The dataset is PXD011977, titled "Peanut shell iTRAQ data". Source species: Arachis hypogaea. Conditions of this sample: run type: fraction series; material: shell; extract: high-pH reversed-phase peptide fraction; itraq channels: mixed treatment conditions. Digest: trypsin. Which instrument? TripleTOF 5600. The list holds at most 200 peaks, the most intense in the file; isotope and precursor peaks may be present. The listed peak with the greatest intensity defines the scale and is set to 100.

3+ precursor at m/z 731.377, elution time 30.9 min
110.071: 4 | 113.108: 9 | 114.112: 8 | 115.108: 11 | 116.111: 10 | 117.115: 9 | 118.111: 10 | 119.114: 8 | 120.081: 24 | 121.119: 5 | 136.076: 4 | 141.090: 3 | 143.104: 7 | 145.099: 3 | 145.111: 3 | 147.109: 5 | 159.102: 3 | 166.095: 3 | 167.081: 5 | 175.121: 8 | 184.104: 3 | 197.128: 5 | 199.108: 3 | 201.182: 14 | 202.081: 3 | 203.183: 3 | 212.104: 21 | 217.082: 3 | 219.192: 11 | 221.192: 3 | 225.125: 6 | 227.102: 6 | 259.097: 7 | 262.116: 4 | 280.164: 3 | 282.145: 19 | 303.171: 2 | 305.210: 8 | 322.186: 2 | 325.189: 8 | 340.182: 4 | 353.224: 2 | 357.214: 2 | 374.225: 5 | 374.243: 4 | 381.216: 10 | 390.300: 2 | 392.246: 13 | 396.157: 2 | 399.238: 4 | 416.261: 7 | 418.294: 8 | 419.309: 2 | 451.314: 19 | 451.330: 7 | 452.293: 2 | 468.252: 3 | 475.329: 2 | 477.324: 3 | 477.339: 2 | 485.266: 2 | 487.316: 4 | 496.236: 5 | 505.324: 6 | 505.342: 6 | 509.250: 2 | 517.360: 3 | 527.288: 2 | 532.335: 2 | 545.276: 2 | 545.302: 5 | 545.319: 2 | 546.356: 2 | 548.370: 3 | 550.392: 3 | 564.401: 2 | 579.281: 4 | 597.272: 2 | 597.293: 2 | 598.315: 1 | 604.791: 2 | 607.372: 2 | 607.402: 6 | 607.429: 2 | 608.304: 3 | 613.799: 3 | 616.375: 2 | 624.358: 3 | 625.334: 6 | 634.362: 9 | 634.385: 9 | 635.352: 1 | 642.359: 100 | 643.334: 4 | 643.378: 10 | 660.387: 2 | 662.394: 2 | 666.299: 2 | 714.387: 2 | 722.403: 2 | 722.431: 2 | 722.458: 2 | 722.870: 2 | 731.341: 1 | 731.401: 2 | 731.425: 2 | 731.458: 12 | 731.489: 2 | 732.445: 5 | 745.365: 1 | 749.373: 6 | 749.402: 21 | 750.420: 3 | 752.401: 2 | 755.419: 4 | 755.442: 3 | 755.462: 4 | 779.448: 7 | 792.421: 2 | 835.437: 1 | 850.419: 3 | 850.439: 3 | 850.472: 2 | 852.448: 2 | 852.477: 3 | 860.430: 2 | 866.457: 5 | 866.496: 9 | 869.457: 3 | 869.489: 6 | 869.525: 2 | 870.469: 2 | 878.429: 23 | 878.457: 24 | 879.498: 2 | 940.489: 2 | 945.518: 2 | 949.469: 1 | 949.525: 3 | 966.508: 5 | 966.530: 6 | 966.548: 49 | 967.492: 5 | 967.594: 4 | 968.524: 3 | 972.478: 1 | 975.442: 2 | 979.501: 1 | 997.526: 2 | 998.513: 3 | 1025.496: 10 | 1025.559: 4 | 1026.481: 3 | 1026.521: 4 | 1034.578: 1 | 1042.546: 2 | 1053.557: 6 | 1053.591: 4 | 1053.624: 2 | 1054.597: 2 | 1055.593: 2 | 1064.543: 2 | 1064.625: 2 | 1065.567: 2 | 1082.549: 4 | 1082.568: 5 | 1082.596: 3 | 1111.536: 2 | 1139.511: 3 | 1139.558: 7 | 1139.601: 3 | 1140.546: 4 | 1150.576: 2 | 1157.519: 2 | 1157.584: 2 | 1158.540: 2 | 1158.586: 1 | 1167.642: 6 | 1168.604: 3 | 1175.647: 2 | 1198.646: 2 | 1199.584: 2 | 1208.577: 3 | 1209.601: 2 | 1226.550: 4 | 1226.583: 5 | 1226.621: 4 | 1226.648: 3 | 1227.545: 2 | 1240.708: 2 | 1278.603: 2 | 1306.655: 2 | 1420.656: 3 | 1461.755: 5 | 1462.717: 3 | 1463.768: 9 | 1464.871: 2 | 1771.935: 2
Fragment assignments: 175.121 y1 +R, 303.171 y2 +Q, 416.261 y3 +L, 545.302 y4 +E, 642.359 y5 +P, 755.442 y6 +I, 869.489 y7 +N, 966.530 y8 +P, 1053.557 y9 +S, 527.288 y9^2, 392.246 b1 +[iTRAQ8plex]-S, 505.324 b2 +I, 634.362 b3 +E, 749.402 b4 +D, 878.429 b5 +E, 1025.496 b6 +F, 1139.558 b7 +N, 1226.583 b8 +S, 399.238 y3-NH3, 624.358 y5-H2O, 625.334 y5-NH3, 852.448 y7-NH3, 949.525 y8-NH3, 1150.576 y10-NH3, 487.316 b2-H2O, 860.430 b5-H2O, 1208.577 b8-H2O, 1420.656 b10-NH3, 477.339 a2, 850.439 a5, 325.189 int PNI, 305.210 whole tag, 113.108 tag reporter, 114.112 tag reporter, 115.108 tag reporter, 116.111 tag reporter, 117.115 tag reporter, 118.111 tag reporter, 119.114 tag reporter, 121.119 tag reporter
Top hit: [iTRAQ8plex]-SIEDEFNSPNIPELQR (secure, 99%)
Modifications: an iTRAQ 8-plex tag on the N-terminus; Chemical formula: C88[13C]7H150N25[15N]O33; Calculated monoisotopic mass: 2191.1064 Da; Explained intensity: 35%; From protein: NEDD8-activating enzyme E1 regulatory subunit (Ahy_B03g067133, A0A445A5W6); Protein positions: 385-400; Protein's organism: Arachis hypogaea; Residues whose order the peaks leave open: none